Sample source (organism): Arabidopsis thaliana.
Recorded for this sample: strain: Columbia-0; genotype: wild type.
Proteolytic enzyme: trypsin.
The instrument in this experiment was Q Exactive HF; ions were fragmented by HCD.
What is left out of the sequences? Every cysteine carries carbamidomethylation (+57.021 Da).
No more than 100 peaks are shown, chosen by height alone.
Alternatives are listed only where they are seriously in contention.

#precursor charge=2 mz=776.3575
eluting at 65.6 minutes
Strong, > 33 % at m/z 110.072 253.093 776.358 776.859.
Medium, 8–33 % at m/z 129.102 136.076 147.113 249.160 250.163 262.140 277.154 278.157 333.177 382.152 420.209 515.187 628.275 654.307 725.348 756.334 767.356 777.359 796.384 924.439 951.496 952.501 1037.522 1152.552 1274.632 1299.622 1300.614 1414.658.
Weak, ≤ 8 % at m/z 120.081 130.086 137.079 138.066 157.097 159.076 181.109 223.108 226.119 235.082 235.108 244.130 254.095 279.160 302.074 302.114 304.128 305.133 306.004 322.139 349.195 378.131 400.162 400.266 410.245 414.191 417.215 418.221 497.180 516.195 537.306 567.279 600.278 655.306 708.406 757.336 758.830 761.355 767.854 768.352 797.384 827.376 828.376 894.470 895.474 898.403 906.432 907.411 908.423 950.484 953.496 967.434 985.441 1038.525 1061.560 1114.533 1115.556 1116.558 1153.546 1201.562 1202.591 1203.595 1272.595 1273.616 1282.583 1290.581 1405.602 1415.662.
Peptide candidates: {"HDFDLQAASFSADK": "99%"}
Chemical formula: C68H98N18O24; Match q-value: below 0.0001; Precursor neutral mass: 1550.700 Da
Peak assignments: 110.072 [H immonium], 120.081 [F immonium], 129.102 [y1-H2O], 130.086 [y1-NH3], 147.113 [y1], 159.076 [int. AS], 235.082 [b2-H2O], 235.108 [int. SF], 244.130 [y2-H2O], 253.093 [b2], 254.095 [b2 13C], 262.140 [y2], 304.128 [int. SFS-H2O], 305.133 [int. SFS-H2O 13C], 322.139 [int. SFS], 333.177 [y3], 378.131 [int. DFD], 382.152 [b3-H2O], 400.162 [b3], 414.191 [b7++], 420.209 [y4], 497.180 [b4-H2O], 515.187 [b4], 516.195 [b4 13C], 567.279 [y5], 600.278 [a5], 628.275 [b5], 654.307 [y6], 655.306 [y6 13C], 725.348 [y7], 756.334 [b6], 757.336 [b6 13C], 767.356 [p-H2O++], 767.854 [p-H2O++ 13C], 768.352 [p-H2O++ 13C2], 776.358 [p++], 776.859 [p++ 13C], 777.359 [p++ 13C2], 796.384 [y8], 797.384 [y8 13C], 827.376 [b7], 828.376 [b7 13C], 898.403 [b8], 906.432 [y9-H2O], 907.411 [y9-NH3], 924.439 [y9], 967.434 [b9-H2O], 985.441 [b9], 1037.522 [y10], 1038.525 [y10 13C], 1152.552 [y11], 1153.546 [y11 13C], 1282.583 [y12-NH3], 1290.581 [b12], 1299.622 [y12], 1300.614 [y12 13C], 1405.602 [b13], 1414.658 [y13], 1415.662 [y13 13C]